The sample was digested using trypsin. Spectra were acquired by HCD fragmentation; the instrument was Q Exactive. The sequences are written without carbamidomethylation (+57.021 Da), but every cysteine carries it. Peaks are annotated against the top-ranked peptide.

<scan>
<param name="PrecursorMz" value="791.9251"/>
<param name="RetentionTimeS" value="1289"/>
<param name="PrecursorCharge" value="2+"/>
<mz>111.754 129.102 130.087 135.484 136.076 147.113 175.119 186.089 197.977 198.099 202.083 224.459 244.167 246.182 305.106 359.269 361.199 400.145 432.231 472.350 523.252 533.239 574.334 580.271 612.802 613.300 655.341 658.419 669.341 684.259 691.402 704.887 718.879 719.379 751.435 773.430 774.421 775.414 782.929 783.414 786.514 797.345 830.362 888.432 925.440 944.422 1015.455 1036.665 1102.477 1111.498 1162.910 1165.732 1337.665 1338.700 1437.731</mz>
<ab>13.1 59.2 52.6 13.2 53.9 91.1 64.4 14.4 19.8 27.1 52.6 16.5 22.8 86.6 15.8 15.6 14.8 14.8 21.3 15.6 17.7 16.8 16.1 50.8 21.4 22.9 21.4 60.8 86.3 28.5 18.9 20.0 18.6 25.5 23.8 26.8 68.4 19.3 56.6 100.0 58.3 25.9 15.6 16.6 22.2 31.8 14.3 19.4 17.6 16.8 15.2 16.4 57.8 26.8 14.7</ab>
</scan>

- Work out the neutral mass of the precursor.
  Computed: 1581.836 Da. Method: (m/z − 1.00728) × 2.

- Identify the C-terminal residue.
  Lysine (K)

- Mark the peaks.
  y1 +K 147.113 | y2 +V 246.182 | y3 +L 359.269 | y4 +L 472.350 | y6 +GE 658.419 | y7 +K 786.514 | y9 +HL 1036.665 | b2 +NS 202.083 | b6 684.259 | b7 +L 797.345 | b8 +K 925.440 | b10 +GE 1111.498 | b11(2+) +L 612.802 | b12 +L 1337.665 | b12(2+) 669.341 | b13(2+) +V 718.879 | y1-H2O 129.102 | y1-NH3 130.087 | b4-H2O 400.145 | prec-H2O(2+) 782.929 | prec-NH3(2+) 783.414 | b11(2+) isotope 613.300 | b13(2+) isotope 719.379

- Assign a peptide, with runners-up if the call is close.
  NSSEEHLKGELLVK (99%)

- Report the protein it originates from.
  Acyl-CoA synthetase family member 3, mitochondrial (PSYICH_LOCUS14897, A0A9P0GLV9), residues 416 to 429.

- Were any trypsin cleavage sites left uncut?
  1, after K8.